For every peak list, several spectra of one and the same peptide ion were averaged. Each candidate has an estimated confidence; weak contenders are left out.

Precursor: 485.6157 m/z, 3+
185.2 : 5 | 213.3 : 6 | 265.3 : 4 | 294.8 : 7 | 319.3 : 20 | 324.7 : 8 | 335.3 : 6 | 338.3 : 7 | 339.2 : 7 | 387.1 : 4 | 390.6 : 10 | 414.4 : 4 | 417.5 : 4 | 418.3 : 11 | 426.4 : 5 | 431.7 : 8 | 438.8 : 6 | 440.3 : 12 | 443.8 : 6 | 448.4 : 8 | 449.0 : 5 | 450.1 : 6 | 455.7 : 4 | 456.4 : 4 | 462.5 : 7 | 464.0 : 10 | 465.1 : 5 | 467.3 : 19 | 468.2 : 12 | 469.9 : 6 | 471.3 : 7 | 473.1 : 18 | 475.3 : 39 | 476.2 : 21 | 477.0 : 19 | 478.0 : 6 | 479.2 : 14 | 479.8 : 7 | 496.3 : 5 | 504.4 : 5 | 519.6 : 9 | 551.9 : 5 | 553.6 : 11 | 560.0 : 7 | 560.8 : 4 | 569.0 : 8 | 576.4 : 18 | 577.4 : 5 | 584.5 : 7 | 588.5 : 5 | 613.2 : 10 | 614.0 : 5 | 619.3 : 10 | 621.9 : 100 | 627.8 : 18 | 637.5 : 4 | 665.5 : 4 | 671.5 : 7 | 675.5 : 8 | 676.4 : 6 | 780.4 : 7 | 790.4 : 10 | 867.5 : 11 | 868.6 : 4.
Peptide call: IVNEKPSVIGVGSR
Est. probability: 0.98
Formula: C63H111N19O20 | Monoisotopic mass: 1453.8253 Da | Taxon: Schizosaccharomyces pombe
Fragment matches: 185.2 [a2], 213.3 [b2], 319.3 [y3], 418.3 [y4], 456.4 [b4], 475.3 [y5], 519.6 [b10++], 569.0 [b11++], 584.5 [b5], 621.9 [y12++], 671.5 [y13++], 867.5 [b8], 868.6 [b8 M+1]

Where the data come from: The sample is from Schizosaccharomyces pombe. The technique used to fragment the peptides was CID. Fragment masses are of low resolution, good to about 0.5 m/z.